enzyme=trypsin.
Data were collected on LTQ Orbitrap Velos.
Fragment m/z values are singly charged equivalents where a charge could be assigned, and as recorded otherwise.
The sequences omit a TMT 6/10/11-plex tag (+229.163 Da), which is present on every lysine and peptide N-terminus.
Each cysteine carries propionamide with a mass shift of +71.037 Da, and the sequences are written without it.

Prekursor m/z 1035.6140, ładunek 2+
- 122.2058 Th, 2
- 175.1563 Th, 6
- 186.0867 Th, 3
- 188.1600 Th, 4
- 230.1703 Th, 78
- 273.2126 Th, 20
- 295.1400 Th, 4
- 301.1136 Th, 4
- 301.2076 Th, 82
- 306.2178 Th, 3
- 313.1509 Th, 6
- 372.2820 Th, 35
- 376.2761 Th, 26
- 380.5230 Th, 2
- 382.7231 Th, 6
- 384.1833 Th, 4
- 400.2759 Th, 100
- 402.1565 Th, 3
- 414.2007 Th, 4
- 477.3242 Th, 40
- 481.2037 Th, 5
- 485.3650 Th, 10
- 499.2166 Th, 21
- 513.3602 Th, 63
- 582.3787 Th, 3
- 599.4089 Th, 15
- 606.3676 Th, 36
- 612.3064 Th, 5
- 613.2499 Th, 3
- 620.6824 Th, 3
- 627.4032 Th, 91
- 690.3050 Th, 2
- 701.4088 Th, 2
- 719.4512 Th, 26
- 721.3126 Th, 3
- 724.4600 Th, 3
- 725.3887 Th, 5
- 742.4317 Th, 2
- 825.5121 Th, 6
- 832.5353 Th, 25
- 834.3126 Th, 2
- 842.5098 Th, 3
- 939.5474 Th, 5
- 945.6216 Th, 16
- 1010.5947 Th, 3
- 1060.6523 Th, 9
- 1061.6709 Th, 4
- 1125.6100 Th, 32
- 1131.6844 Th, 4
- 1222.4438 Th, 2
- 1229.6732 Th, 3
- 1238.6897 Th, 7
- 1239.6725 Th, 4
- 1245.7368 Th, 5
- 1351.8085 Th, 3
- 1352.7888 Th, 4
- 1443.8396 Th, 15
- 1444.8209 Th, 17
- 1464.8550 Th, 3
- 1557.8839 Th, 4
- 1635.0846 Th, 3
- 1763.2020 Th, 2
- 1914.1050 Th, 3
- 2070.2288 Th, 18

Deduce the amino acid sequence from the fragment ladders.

Neutral precursor mass: 2069.213 Da, from m/z 1035.6140 at charge 2+.

y ions, from the C-terminus, starting at water plus a proton (19.018):
y1 376.2761: +357.2583 = K(+229.16)
y2 477.3242: +101.0481 = T
y3 606.3676: +129.0434 = E
y4 719.4512: +113.0836 = L/I
y5 832.5353: +113.0841 = L/I
y6 945.6216: +113.0863 = L/I
y7 1060.6523: +115.0307 = D
y8 1131.6844: +71.0321 = A
y9 1245.7368: +114.0524 = N
y11 1443.8396: +198.1028 = possibly P + T (order not shown)
y12 1557.8839: +114.0443 = N
The gap from the last y ion to the whole peptide (MH+) is 512.34, which corresponds to a gap of unknown composition

b ladder as read from the N-terminus, with a proton (1.007) as the base:
b1 301.2076: +300.2003 = A with the terminal +229.16
b2 400.2759: +99.0683 = V
b3 513.3602: +113.0843 = L/I
b4 627.4032: +114.0430 = N
b5 724.4600: +97.0568 = P
b6 825.5121: +101.0521 = T
b7 939.5474: +114.0353 = N
b8 1010.5947: +71.0473 = A
b9 1125.6100: +115.0153 = D
b10 1238.6897: +113.0797 = L/I
b12 1464.8550: +226.1653 = perhaps L/I + L/I
Subtracting water and the last b ion from MH+: 587.36 = a gap of unknown composition

Calculated mass 2069.214 Da; matched peptide AVLNPTNADILIETK. Note that the steps do not separate L from I.

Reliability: 0.99
Matched peaks:
y(1): 376.28
y(2): 477.32
y(3): 606.37
y(4): 719.45
y(5): 832.54
y(6): 945.62
y(7): 1060.65
y(8): 1131.68
y(9): 1245.74
y(11): 1443.84
y(12): 1557.88
b(1): 301.21
b(2): 400.28
b(3): 513.36
b(4): 627.40
b(5): 724.46
b(6): 825.51
b(7): 939.55
b(8): 1010.59
b(9): 1125.61
b(10): 1238.69
b(12): 1464.86
a(1): 273.21
a(2): 372.28
a(3): 485.37
a(4): 599.41
p: 2070.23
NA internal: 186.09
NPT-H2O internal: 295.14
NAD internal: 301.11
NPT internal: 313.15
NADI internal: 414.20
PTNAD internal: 499.22
whole tag: 230.17